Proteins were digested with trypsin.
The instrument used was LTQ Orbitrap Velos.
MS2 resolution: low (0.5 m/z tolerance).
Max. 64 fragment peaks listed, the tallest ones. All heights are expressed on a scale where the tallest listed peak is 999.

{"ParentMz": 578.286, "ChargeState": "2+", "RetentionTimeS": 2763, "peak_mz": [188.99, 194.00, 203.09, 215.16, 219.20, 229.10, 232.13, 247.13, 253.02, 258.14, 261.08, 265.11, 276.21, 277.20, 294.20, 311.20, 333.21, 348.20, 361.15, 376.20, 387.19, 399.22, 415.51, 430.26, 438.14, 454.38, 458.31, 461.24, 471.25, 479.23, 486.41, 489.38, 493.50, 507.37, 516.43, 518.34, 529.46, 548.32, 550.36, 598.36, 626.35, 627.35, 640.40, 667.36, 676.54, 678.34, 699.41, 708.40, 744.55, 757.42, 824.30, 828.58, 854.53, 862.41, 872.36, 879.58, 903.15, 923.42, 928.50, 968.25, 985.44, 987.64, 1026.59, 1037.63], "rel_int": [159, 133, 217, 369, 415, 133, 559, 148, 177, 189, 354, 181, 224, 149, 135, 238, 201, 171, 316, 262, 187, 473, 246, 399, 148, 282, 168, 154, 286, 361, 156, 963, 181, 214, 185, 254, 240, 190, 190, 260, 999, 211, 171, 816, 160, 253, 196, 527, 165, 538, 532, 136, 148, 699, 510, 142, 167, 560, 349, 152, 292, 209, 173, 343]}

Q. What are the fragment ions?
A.
- 232.13: y2
- 361.15: y3
- 489.38: y4
- 626.35: y5
- 757.42: y6
- 872.36: y7
- 985.44: y8
- 493.50: y8++
- 399.22: b4
- 667.36: b6
- 471.25: y4-H2O
- 627.35: y5 isotope

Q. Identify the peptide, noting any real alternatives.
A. VAIDMHQEGR - high, 99%

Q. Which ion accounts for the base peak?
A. You are looking at y5 at m/z 626.35, which corresponds to the last 5 residues (HQEGR), charge 1+.

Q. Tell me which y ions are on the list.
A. y2, y3, y4, y5, y6, y7 and y8.

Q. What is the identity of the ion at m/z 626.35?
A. At m/z 626.35: y5, corresponding to the last 5 residues (HQEGR), charge 1+.